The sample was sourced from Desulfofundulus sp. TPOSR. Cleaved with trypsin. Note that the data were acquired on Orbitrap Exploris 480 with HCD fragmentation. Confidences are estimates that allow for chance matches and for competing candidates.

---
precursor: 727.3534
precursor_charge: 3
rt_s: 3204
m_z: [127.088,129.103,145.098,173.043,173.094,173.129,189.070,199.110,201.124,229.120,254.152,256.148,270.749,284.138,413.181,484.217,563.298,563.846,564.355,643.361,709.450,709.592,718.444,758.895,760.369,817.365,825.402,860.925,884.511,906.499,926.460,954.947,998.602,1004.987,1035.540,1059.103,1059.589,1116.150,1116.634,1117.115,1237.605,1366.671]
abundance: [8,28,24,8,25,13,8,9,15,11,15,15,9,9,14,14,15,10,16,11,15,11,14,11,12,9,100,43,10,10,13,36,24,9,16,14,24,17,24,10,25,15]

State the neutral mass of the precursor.
Computed: 2179.038 Da. Method: (m/z − 1.00728) × 3.

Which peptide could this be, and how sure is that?
1) ATVGMAPWEAMEMLVERMK, probability 0.99

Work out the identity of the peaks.
y13++ (825.402) | y14++ (860.925) | y16++ (954.947) | y1-H2O (129.103) | b2 (173.094) | y10 (1237.605) | a2 (145.098) | y8 (1035.540) | int TV (201.124) | y11 (1366.671) | y4 (563.298) | b3-H2O (254.152) | int TV-CO (173.129) | y15++ (926.460) | int VE (229.120) | y7 (906.499) | int GM (189.070)

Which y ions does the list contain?
y4, y7, y8, y10, y11, y13, y14, y15 and y16.

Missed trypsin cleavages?
The chain stayed uncut after R17, which makes 1.